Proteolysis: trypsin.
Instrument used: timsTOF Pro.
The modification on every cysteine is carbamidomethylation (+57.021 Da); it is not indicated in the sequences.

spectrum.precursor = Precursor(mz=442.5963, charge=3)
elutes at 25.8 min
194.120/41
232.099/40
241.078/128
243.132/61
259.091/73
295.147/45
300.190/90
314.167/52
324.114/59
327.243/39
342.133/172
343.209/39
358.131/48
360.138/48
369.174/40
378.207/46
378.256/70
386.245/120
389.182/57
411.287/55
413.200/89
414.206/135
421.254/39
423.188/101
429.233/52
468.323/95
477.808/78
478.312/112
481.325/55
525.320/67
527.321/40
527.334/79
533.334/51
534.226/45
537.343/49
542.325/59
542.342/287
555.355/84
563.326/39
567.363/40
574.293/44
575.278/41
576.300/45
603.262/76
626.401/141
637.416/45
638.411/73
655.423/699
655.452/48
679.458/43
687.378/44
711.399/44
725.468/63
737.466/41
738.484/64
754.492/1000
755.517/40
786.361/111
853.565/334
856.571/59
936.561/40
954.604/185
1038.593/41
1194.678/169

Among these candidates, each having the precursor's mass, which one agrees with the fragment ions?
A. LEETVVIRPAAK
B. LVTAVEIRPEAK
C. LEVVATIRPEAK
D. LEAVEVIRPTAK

A, sequence LEETVVIRPAAK. Per candidate, the matched b and y ions number 9 for A, 0 for B, 2 for C and 3 for D.

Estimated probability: 99%
Ion assignments:
y4	386.245
y5	542.342
y6	655.423
y7	754.492
y8	853.565
y9	954.604
y9²⁺	477.808
y10²⁺	542.325
b2	243.132
y5-NH3	525.320
y6-NH3	638.411
y7-NH3	737.466
y10-H2O²⁺	533.334
y11-H2O	1194.678
internal EE	259.091
internal TVV	300.190
internal EET	360.138
internal ETVV	429.233